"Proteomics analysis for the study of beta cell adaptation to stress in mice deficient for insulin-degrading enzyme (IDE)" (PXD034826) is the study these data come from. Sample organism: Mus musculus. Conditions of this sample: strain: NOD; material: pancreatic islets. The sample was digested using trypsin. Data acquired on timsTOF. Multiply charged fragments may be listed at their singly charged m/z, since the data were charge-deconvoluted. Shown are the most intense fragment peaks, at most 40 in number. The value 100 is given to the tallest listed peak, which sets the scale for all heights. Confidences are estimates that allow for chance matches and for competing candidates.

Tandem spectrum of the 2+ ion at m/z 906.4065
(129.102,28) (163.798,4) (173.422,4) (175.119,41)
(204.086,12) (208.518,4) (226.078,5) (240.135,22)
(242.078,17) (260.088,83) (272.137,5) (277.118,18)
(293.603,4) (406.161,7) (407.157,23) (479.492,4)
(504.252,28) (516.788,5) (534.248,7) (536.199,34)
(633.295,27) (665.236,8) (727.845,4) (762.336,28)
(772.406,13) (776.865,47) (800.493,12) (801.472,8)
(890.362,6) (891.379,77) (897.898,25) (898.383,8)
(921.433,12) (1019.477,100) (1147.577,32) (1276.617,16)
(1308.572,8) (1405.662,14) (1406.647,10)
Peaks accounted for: 175.119 y1, 242.078 b2-H2O, 260.088 b2, 272.137 y2-NH3, 277.118 FE internal, 406.161 FEE internal, 407.157 b3, 504.252 y5, 536.199 b4, 633.295 y6, 665.236 b5, 762.336 y7, 776.865 y13^2+, 891.379 y8, 897.898 precursor-NH3^2+, 921.433 b7, 1019.477 y9, 1147.577 y10, 1276.617 y11, 1308.572 b10, 1405.662 y12
Interpretation: [+57.0215]-SDFEEKKEEEGSANR
Est. probability: 75%
Measured neutral mass: 1810.798 Da